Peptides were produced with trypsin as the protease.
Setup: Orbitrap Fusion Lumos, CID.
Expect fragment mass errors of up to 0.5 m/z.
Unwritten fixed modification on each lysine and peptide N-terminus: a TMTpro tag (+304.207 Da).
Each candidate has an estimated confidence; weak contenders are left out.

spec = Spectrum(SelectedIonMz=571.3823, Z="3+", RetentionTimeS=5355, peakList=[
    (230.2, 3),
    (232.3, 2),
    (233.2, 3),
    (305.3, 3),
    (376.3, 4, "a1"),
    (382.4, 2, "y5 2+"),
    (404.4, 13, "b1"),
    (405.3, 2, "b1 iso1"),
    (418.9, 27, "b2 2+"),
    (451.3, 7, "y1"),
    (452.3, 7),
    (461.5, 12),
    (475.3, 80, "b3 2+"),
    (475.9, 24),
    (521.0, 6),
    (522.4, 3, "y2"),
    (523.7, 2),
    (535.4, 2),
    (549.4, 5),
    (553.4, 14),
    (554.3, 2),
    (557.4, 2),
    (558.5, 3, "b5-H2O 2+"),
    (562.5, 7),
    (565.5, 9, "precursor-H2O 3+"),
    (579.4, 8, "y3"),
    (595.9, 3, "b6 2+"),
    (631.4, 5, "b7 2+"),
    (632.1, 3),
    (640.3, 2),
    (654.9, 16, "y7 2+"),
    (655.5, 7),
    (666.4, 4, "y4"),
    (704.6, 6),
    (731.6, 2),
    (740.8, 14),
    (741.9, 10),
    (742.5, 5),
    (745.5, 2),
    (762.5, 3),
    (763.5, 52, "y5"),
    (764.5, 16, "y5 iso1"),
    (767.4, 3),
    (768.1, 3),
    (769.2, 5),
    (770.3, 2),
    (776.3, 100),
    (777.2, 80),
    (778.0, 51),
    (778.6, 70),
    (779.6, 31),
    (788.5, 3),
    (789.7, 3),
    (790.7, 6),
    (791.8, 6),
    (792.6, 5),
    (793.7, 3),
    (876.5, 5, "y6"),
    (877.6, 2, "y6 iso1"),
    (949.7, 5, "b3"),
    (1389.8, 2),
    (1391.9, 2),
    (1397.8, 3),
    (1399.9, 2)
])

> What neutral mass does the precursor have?
The value is 1711.125 Da, the product of (m/z − 1.00728) and 3.

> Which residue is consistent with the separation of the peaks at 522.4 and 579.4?
The gap equals 57.0 and corresponds to glycine (G), which has a residue mass of 57.0.

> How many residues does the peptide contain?
Residue count: 8.

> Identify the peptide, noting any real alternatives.
VKLPSGAK (confidence 99%)

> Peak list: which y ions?
y1, y2, y3, y4, y5, y6 and y7.